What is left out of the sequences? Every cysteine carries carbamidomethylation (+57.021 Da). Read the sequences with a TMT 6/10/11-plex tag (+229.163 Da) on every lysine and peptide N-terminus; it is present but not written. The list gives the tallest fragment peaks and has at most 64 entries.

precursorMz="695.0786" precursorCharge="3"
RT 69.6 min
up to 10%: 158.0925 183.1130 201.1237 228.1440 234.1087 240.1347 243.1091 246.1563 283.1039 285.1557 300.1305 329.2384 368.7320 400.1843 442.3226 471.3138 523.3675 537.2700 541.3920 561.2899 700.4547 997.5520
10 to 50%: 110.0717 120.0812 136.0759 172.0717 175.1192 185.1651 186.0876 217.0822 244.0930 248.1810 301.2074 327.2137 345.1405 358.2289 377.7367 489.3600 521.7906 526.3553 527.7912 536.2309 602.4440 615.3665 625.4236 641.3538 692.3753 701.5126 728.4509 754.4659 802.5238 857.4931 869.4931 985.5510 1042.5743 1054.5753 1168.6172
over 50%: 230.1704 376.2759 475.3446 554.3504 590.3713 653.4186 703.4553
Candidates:
  AGPVVTDQGNLVLDVK | 99%
Modified residues: only the fixed ones
Precursor error: +2.4 ppm
Share of listed intensity explained: 65%
Observed mass: 2082.214 Da
Order not shown by the fragments: P3-V4
Explained peaks: 158.0925: internal-QG-CO, 172.0717: internal-GN, 183.1130: internal-VT-H2O, 186.0876: internal-QG, 201.1237: internal-VT, 217.0822: internal-TD, 230.1704: cleaved tag, 244.0930: internal-DQ, 285.1557: internal-GNL, 300.1305: internal-QGN, 301.2074: b(1), 345.1405: internal-TDQ, 358.2289: b(2), 376.2759: y(1), 475.3446: y(2), 526.3553: a(4), 554.3504: b(4), 590.3713: y(3), 625.4236: a(5), 653.4186: b(5), 703.4553: y(4), 754.4659: b(6), 802.5238: y(5), 869.4931: b(7), 997.5520: b(8), 1054.5753: b(9), 1168.6172: b(10)

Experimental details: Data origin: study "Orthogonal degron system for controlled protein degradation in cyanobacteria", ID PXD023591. organism=Synechococcus elongatus PCC 7942 = FACHB-805. Acetone precipitation, TFE-assisted reduction/alkylation, trypsin/LysC digestion, C18 StageTip cleanup, TMT labelling and pooling; nanoLC C18 125-min gradient on Q Exactive HF-X, top-15 HCD DDA. Sample conditions: strain: PCC 7942; method: TMT labelling, nanoLC-MS/MS Q Exactive HF-X, HCD DDA; mixed conditions: uninduced, 2 h induced, 4 h induced degron system (3 replicates each). Proteolysis was carried out with trypsin.